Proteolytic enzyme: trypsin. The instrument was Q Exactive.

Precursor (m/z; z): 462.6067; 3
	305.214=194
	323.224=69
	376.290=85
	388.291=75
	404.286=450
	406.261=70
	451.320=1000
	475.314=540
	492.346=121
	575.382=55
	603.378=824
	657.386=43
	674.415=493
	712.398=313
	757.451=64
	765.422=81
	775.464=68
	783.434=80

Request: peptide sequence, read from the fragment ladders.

At charge 3+, a precursor m/z of 462.6067 gives a neutral mass of 1384.798 Da.

Starting from water plus a proton (19.018), the y series reads from the C-terminus:
y1 451.320: +432.302 = K(+304.21)
y3 712.398: +261.078 = possibly C(+57.02) + T, or M(+15.99) + N
y4 783.434: +71.036 = A
Last y ion to MH+: 602.37 = residues not identified by this step

Reading the b ions from the N-terminus, with a proton (1.007) as the start:
b1 404.286: +403.279 = V with the terminal +304.21
b2 475.314: +71.028 = A
b3 603.378: +128.064 = Q
b4 674.415: +71.037 = A
b5 775.464: +101.049 = T
Final b -> MH+ less water: 592.33 = possibly C(+57.02) + K(+304.21)

Given the precursor mass, the b ion at 775.464 and the y ion at 451.320 break bonds that are 160.03 apart: C(+57.02)

The peptide assignment is [TMTpro]-VAQATC[Carbamidomethyl]K[TMTpro], for which the calculated mass is 1384.799 Da.

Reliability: 99%
Labelled peaks: 451.320: y1, 603.378: b3, 475.314: b2, 674.415: b4, 404.286: b1, 712.398: y3, 305.214: tag ion, 376.290: a1, 765.422: y4-H2O, 783.434: y4, 775.464: b5, 757.451: b5-H2O, 575.382: a3, 657.386: b4-NH3